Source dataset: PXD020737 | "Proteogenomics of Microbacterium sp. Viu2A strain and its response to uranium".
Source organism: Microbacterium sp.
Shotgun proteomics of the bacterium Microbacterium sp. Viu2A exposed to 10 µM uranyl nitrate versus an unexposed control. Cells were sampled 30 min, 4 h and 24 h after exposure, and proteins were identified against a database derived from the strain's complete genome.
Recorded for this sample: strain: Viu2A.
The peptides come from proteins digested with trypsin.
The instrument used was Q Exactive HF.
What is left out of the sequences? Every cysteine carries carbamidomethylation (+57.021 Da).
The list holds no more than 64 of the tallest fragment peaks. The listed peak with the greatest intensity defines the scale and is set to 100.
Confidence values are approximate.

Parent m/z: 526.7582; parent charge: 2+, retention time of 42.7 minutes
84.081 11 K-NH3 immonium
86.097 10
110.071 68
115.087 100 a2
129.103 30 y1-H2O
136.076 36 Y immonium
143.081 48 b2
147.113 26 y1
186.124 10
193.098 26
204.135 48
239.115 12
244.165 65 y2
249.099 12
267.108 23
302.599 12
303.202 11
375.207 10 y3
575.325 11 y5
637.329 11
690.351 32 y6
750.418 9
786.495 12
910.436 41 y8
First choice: AAGYDTVMPK
ID confidence: very high, 99%
Mods: none